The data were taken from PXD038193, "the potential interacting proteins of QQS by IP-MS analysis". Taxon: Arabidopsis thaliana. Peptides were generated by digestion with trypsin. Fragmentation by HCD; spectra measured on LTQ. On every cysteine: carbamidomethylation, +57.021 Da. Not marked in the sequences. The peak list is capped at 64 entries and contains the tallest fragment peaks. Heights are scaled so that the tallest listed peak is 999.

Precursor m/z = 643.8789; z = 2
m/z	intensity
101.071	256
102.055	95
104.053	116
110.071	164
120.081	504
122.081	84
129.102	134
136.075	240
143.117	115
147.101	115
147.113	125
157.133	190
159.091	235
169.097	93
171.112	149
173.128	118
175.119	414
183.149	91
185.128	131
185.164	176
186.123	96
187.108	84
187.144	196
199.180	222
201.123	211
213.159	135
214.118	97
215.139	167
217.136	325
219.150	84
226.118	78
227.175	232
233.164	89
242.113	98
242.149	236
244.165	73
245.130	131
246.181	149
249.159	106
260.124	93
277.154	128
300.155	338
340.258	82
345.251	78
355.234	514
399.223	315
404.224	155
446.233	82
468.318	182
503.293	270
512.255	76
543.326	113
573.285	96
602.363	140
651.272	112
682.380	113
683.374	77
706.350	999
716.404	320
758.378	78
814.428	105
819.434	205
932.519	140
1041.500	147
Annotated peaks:
* 101.071 = immonium Q
* 136.075 = immonium Y
* 175.119 = y1
* 199.180 = a2
* 227.175 = b2
* 355.234 = b3
* 446.233 = y4
* 468.318 = b4
* 706.350 = y6
* 819.434 = y7
* 932.519 = y8
Sequence: LLQLLPYPSSR (confident)
PTMs: none
Molecular formula: C60H99N15O16
Intensity explained: 31%
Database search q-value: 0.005
Measured neutral mass: 1285.743 Da
Residues the ladder does not order: P6-Y7, P8-S10